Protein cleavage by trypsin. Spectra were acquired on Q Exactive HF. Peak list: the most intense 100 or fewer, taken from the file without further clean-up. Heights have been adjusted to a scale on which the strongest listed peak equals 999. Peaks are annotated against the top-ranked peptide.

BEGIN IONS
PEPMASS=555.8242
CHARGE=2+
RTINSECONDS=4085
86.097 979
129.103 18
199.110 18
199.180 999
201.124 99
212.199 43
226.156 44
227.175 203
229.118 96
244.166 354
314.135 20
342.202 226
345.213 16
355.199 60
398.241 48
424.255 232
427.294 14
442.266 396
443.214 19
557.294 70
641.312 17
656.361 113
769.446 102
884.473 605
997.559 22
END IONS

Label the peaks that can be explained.
244.166 (y2), 345.213 (y3), 442.266 (y4), 656.361 (y6), 769.446 (y7), 884.473 (y8), 997.559 (y9), 227.175 (b2), 342.202 (b3), 129.103 (y1-H2O), 226.156 (y2-H2O), 424.255 (y4-H2O), 199.180 (a2), 199.110 (PT internal), 201.124 (ID-CO internal), 229.118 (ID internal), 314.135 (DPT internal), 443.214 (DIVD internal), 86.097 (imm(L/I))

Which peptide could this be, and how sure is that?
LIDIVDPTPK [99%]

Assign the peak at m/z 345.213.
m/z: 345.213 | Ion: y3 | Description: the last 3 residues (TPK), charge 1+

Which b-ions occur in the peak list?
b2 and b3.

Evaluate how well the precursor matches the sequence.
Calculated m/z: 555.8239; error: +0.6 ppm.